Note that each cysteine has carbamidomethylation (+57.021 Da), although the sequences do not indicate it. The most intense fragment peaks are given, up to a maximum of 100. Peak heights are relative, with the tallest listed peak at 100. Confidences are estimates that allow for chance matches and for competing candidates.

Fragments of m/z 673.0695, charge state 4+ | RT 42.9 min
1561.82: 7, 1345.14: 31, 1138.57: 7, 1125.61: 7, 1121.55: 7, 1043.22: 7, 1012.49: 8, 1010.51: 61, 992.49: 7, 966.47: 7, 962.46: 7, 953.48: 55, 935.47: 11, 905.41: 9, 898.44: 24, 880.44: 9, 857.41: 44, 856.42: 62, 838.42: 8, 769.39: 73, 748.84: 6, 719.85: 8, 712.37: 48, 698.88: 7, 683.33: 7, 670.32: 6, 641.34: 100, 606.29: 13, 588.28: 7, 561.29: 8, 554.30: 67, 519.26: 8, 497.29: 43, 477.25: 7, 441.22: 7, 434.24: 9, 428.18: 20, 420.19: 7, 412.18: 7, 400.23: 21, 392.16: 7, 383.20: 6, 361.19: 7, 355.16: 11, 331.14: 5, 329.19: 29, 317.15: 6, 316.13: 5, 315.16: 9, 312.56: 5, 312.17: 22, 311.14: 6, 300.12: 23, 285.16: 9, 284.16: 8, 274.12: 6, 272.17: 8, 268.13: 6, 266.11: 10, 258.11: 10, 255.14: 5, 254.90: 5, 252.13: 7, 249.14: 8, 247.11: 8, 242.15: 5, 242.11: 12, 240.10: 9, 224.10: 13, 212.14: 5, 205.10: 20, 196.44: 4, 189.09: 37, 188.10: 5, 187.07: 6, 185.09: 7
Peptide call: GFSGLQGPPGPP[+15.9949]GSP[+15.9949]GEQGPSGASGPAGPR
Confidence: less likely, 35%
Close rivals: another sequence or form [more likely than not, 65%]
Peaks accounted for:
* 272.17 = y2+
* 329.19 = y3+
* 400.23 = y4+
* 497.29 = y5+
* 249.14 = y5++
* 554.30 = y6+
* 641.34 = y7+
* 712.37 = y8+
* 769.39 = y9+
* 856.42 = y10+
* 953.48 = y11+
* 477.25 = y11++
* 1010.51 = y12+
* 1138.57 = y13+
* 205.10 = b2+
* 898.44 = b10+
* 255.14 = y2-NH3+
* 312.17 = y3-NH3+
* 383.20 = y4-NH3+
* 838.42 = y10-H2O+
* 935.47 = y11-H2O+
* 992.49 = y12-H2O+
* 1121.55 = y13-NH3+
* 274.12 = b3-H2O+
* 331.14 = b4-H2O+
* 880.44 = b10-H2O+
* 1345.14 = precursor++
* 185.09 = internal-PS
* 187.07 = internal-GE
* 224.10 = internal-GPS-H2O
* 240.10 = internal-EQ-H2O
* 242.11 = internal-GPS
* 242.15 = internal-LQ
* 252.13 = internal-GPP
* 258.11 = internal-EQ
* 268.13 = internal-GPP[+15.9949]
* 300.12 = internal-P[+15.9949]GE
* 355.16 = internal-PP[+15.9949]GS
* 412.18 = internal-EQGP
* 428.18 = internal-P[+15.9949]GEQ
* 519.26 = internal-PPGPP[+15.9949]G

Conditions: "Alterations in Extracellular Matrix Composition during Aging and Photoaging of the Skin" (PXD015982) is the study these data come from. The sample material stems from Homo sapiens. Sample details: material: skin, inner arm (sun-protected); extract: insoluble ECM fraction (CNBr digest). Digestion of the proteins employed trypsin. The spectra come from LTQ Orbitrap Velos, and fragmentation was by HCD.